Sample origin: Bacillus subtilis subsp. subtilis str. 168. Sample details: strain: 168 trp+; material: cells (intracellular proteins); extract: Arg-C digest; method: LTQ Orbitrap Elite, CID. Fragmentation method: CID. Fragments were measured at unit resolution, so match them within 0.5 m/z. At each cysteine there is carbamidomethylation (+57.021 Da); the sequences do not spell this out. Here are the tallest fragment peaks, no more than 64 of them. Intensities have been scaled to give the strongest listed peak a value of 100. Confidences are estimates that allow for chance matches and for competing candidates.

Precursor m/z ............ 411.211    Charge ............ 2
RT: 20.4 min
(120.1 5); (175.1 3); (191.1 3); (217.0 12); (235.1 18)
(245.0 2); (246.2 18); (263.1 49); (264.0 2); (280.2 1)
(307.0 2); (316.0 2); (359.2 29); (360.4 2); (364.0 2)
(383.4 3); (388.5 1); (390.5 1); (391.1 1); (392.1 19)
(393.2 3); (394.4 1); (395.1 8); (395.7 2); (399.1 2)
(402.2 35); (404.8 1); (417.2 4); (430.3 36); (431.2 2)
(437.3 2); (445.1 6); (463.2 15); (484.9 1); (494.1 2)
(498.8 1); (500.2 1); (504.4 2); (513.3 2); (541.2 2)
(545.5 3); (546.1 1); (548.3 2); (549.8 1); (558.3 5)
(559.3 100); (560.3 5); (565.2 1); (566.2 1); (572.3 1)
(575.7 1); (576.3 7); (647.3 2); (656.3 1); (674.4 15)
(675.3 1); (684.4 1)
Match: FDEAIAR
Confidence: 99%
Modifications: none; Intensity explained: 82%; Backbone bonds with an ion: 6 of 6; Species: Bacillus subtilis; Order taken from the database: none
Interpreted peaks:
(120.1 5) <none>; (175.1 3) <y(1)>; (191.1 3) <none>; (217.0 12) <none>; (235.1 18) <a(2)>
(245.0 2) <none>; (246.2 18) <y(2)>; (263.1 49) <b(2)>; (264.0 2) <none>; (280.2 1) <none>
(307.0 2) <none>; (316.0 2) <none>; (359.2 29) <y(3)>; (360.4 2) <y(3) M+1>; (364.0 2) <none>
(383.4 3) <none>; (388.5 1) <none>; (390.5 1) <none>; (391.1 1) <none>; (392.1 19) <b(3)>
(393.2 3) <b(3) M+1>; (394.4 1) <none>; (395.1 8) <none>; (395.7 2) <none>; (399.1 2) <none>
(402.2 35) <prec-H2O 2+>; (404.8 1) <none>; (417.2 4) <none>; (430.3 36) <y(4)>; (431.2 2) <y(4) M+1>
(437.3 2) <none>; (445.1 6) <b(4)-H2O>; (463.2 15) <b(4)>; (484.9 1) <none>; (494.1 2) <none>
(498.8 1) <none>; (500.2 1) <none>; (504.4 2) <none>; (513.3 2) <none>; (541.2 2) <none>
(545.5 3) <none>; (546.1 1) <none>; (548.3 2) <a(5)>; (549.8 1) <none>; (558.3 5) <b(5)-H2O>
(559.3 100) <y(5)>; (560.3 5) <y(5) M+1>; (565.2 1) <none>; (566.2 1) <none>; (572.3 1) <none>
(575.7 1) <none>; (576.3 7) <b(5)>; (647.3 2) <none>; (656.3 1) <none>; (674.4 15) <y(6)>
(675.3 1) <y(6) M+1>; (684.4 1) <none>